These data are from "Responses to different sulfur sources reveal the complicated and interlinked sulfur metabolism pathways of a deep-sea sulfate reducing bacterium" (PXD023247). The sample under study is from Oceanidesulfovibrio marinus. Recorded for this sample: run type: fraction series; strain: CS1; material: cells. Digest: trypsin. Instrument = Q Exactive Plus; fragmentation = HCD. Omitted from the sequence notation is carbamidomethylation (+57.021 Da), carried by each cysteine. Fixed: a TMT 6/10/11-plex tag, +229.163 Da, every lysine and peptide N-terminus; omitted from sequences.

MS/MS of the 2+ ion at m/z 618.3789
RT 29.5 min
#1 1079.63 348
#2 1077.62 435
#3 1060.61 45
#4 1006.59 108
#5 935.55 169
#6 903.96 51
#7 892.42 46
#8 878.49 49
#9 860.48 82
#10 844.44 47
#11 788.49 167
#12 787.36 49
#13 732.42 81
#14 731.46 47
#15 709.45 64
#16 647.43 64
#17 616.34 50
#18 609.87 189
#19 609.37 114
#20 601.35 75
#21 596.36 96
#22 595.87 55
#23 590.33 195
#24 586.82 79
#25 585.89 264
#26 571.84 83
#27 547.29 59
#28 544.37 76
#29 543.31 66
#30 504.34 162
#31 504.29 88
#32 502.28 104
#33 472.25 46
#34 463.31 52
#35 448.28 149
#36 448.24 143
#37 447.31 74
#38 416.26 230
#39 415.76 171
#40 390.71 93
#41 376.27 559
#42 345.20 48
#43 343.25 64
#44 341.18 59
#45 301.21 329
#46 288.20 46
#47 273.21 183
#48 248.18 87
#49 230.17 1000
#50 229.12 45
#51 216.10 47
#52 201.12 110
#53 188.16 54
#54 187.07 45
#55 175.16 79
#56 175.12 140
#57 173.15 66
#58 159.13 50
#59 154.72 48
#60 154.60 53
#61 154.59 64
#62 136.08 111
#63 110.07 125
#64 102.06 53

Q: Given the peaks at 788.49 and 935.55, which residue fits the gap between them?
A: Between the peaks lies a gap of 147.06, matching phenylalanine (F), for which the residue mass is 147.07.

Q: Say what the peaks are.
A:
m/z 230.17: cleaved tag
m/z 273.21: a1
m/z 301.21: b1
m/z 376.27: y1
m/z 448.28: b2
m/z 504.34: y2
m/z 609.37: precursor-H2O^2
m/z 609.87: precursor-NH3^2
m/z 731.46: y4
m/z 732.42: b5
m/z 788.49: y5
m/z 860.48: b6
m/z 935.55: y6

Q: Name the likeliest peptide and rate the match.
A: AFGNLQK
Reliability: probable